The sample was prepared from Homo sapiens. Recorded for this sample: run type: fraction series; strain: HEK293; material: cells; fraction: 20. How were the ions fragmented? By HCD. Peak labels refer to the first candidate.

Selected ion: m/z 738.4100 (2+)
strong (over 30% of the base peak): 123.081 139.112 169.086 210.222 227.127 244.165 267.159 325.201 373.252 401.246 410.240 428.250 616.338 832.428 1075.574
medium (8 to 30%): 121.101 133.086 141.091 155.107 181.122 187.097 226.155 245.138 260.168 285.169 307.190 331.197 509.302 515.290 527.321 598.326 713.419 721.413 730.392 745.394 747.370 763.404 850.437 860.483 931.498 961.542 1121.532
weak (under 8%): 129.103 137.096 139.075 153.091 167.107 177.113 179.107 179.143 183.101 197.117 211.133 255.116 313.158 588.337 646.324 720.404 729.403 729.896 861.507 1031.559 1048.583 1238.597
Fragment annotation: 244.165: y2 +PK; 331.197: y3 +S; 428.250: y4 +P; 527.321: y5 +V; 713.419: y7 +SV; 860.483: y8 +F; 961.542: y9 +T; 1075.574: y10 +N; 763.404: b6; 850.437: b7 +S; 129.103: y1-H2O; 226.155: y2-H2O; 410.240: y4-H2O; 509.302: y5-H2O; 745.394: b6-H2O; 832.428: b7-H2O; 931.498: b8-H2O; 729.403: parent-H2O^2+; 729.896: parent-NH3^2+; 730.392: parent-NH3^2+ isotope
Ranking: {"RIMNTFSVVPSPK": 0.99}
Molecular formula: C66H110N18O18S; Calculated mass: 1474.7966 Da; Mass error: +6.0 ppm; Matched intensity: 38%; Bonds covered: 9 of 12; Order not shown by the fragments: R1-M3, P12-K13